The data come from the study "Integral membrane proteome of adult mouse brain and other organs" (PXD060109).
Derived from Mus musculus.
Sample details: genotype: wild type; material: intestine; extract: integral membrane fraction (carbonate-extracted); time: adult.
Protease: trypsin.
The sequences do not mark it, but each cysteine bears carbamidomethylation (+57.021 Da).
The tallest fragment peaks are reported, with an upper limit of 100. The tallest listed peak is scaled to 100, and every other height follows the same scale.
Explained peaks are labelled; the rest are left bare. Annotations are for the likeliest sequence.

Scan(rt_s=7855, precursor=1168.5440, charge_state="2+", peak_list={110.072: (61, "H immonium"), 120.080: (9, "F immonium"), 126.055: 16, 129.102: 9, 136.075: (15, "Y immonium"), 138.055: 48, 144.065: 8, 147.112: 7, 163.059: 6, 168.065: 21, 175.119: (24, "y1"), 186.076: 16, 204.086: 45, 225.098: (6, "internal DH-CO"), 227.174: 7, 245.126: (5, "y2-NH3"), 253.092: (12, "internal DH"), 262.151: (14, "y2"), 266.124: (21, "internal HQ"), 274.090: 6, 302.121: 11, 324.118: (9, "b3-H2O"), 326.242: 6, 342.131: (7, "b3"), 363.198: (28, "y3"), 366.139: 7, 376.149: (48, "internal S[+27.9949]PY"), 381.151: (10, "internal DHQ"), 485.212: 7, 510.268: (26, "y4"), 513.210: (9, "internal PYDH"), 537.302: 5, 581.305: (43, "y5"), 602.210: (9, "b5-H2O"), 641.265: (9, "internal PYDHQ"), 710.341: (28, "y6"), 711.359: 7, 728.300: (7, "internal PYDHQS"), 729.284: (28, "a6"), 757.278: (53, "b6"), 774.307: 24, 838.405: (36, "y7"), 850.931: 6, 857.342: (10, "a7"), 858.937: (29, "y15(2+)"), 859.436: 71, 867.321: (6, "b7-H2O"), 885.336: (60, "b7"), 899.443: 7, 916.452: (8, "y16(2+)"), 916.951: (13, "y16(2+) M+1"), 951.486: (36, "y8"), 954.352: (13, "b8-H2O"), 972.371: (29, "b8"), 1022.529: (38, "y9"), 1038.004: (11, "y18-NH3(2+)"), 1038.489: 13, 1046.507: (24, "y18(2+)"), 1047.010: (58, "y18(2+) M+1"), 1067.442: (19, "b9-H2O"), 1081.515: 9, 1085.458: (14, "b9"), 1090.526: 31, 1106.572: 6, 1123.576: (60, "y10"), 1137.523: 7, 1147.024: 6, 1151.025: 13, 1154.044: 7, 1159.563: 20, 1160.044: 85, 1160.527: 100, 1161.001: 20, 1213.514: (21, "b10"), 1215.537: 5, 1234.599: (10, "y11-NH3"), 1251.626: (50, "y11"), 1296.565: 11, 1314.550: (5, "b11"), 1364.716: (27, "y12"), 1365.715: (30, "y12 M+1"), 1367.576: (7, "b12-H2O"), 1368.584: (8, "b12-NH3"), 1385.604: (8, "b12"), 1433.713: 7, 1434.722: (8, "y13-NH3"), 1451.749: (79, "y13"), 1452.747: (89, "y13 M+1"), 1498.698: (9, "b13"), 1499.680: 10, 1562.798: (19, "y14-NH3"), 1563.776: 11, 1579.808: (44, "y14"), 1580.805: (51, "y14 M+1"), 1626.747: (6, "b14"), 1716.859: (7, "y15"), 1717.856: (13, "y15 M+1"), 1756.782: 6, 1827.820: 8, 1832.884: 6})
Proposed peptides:
1. ES[+27.9949]PYDHQSLQTALQEAFTSR: fair, 75%
2. [+27.9949]-ESPYDHQSLQTALQEAFTSR: speculative, 15%
Positional isomers that this scan does not fully resolve.
From protein: Epithelial cell adhesion molecule (Epcam, Q99JW5) | Protein positions: 154-173 | Neutral mass: 2335.073 Da